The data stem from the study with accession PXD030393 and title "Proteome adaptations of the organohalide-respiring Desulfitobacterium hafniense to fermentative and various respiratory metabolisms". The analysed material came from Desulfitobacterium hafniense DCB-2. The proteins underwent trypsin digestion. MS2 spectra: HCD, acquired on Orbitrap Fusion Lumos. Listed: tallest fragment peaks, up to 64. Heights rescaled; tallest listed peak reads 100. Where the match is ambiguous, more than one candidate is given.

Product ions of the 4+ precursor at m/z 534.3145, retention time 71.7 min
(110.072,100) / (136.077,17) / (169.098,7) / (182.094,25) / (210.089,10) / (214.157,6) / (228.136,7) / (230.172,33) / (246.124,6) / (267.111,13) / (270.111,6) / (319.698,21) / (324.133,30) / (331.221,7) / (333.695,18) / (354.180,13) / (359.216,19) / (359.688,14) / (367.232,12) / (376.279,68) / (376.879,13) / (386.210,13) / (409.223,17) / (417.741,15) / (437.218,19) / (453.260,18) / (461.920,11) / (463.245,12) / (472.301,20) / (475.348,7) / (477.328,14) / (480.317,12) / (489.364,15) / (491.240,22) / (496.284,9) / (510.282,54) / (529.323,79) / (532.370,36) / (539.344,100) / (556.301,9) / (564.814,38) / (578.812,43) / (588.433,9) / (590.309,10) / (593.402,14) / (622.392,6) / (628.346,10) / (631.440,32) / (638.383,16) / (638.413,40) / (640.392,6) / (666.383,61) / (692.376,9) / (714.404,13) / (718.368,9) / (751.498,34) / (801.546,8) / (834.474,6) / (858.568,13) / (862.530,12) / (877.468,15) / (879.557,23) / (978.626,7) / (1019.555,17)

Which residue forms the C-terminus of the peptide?
K, lysine.

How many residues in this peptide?
The peptide is 15 residues long.

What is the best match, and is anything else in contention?
[TMT6plex]-ELGHPAANHVQLVYK[TMT6plex]
Est. probability: 99%

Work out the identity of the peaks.
- 376.279: y1
- 539.344: y2
- 638.413: y3
- 751.498: y4
- 879.557: y5
- 978.626: y6
- 359.216: b1
- 472.301: b2
- 529.323: b3
- 666.383: b4
- 333.695: b4^2
- 834.474: b6
- 417.741: b6^2
- 453.260: b7^2
- 1019.555: b8
- 510.282: b8^2
- 578.812: b9^2
- 386.210: b9^3
- 628.346: b10^2
- 692.376: b11^2
- 461.920: b11^3
- 862.530: y5-NH3
- 331.221: a1
- 638.383: a4
- 169.098: PA internal
- 228.136: VQ internal
- 354.180: PAAN internal
- 491.240: PAANH internal
- 590.309: PAANHV internal
- 110.072: immonium H
- 136.077: immonium Y
- 230.172: cleaved tag

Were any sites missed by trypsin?
Missed cleavages: none.